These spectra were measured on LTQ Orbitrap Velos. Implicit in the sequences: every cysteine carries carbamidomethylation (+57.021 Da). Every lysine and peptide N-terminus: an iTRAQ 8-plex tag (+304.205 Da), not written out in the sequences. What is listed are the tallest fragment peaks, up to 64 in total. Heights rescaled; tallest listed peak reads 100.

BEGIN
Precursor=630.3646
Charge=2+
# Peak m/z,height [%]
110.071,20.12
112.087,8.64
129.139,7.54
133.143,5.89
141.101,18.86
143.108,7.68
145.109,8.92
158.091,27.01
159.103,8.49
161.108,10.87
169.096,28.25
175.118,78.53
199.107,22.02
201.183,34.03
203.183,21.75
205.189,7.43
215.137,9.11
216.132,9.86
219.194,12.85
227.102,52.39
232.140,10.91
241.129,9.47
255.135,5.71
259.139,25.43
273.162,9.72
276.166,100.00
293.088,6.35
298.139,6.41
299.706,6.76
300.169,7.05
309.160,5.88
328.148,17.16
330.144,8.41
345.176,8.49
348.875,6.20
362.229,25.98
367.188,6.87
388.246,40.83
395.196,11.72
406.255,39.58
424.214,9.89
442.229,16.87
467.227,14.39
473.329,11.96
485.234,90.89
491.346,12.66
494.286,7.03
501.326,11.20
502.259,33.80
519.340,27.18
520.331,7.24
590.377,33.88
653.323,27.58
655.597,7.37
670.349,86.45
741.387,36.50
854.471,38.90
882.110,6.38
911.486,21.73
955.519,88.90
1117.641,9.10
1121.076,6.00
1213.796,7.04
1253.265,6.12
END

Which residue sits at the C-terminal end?
Arginine, i.e. R.

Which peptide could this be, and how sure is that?
TLAPAPETR (firm)

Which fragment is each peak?
112.087 imm. R-NH3, 141.101 internal-AP-CO, 158.091 y(1)-NH3, 169.096 internal-AP, 175.118 y(1), 199.107 internal-PE-CO, 227.102 internal-PE, 259.139 y(2)-NH3, 276.166 y(2), 298.139 internal-APE, 328.148 internal-PET, 395.196 internal-PAPE, 406.255 b(1), 485.234 y(4)-NH3, 491.346 a(2), 501.326 b(2)-H2O, 502.259 y(4), 519.340 b(2), 590.377 b(3), 653.323 y(6)-NH3, 670.349 y(6), 741.387 y(7), 854.471 y(8)

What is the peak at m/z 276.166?
The peak at m/z 276.166 comes from y(2), that is, the last 2 residues (TR), charge 1+.

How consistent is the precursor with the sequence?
-3.3 ppm, based on a calculated m/z of 630.3667.

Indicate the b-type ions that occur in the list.
b1, b2 and b3.